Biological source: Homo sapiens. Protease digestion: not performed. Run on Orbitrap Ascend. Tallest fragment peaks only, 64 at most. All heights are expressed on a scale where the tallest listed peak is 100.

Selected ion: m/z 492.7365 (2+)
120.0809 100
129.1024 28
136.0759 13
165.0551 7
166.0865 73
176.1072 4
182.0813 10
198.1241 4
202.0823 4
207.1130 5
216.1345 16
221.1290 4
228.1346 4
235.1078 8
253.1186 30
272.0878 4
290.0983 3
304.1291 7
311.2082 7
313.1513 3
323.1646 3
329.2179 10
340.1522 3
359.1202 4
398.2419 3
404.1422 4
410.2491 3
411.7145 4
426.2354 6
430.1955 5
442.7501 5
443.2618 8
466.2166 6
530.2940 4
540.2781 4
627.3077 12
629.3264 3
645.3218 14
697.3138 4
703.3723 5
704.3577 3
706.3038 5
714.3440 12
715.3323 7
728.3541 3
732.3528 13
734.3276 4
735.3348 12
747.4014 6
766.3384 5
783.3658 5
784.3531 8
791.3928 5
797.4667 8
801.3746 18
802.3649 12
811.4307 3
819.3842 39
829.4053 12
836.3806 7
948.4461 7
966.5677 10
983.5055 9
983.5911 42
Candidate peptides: {"SKINSDSSF": "near certain"}
Mods: none
Elemental formula: C41H65N11O17
Theoretical neutral mass: 983.4560 Da
Mass error: +2.5 ppm
Intensity explained: 62%
Bond coverage: 7 of 8
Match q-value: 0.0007
Protein match: Mineralocorticoid receptor (NR3C2, P08235)
Residues: 415-423
Observed mass: 983.458 Da
Residues the ladder does not order: S1-K2
What each peak is:
120.0809 100 imm. F
129.1024 28 ?
136.0759 13 ?
165.0551 7 ?
166.0865 73 y1+
176.1072 4 ?
182.0813 10 ?
198.1241 4 b2-H2O+
202.0823 4 internal NS
207.1130 5 ?
216.1345 16 b2+
221.1290 4 ?
228.1346 4 internal IN
235.1078 8 y2-H2O+
253.1186 30 y2+
272.0878 4 internal SDS-H2O
290.0983 3 internal SDS
304.1291 7 ?
311.2082 7 b3-H2O+
313.1513 3 ?
323.1646 3 b6++
329.2179 10 b3+
340.1522 3 y3+
359.1202 4 ?
398.2419 3 ?
404.1422 4 internal NSDS
410.2491 3 ?
411.7145 4 ?
426.2354 6 b4-NH3+
430.1955 5 internal INSD
442.7501 5 ?
443.2618 8 b4+
466.2166 6 ?
530.2940 4 b5+
540.2781 4 ?
627.3077 12 b6-H2O+
629.3264 3 ?
645.3218 14 b6+
697.3138 4 ?
703.3723 5 ?
704.3577 3 a7+
706.3038 5 ?
714.3440 12 b7-H2O+
715.3323 7 b7-NH3+
728.3541 3 ?
732.3528 13 b7+
734.3276 4 ?
735.3348 12 ?
747.4014 6 ?
766.3384 5 ?
783.3658 5 ?
784.3531 8 ?
791.3928 5 a8+
797.4667 8 ?
801.3746 18 b8-H2O+
802.3649 12 b8-NH3+
811.4307 3 ?
819.3842 39 b8+
829.4053 12 ?
836.3806 7 ?
948.4461 7 ?
966.5677 10 ?
983.5055 9 ?
983.5911 42 ?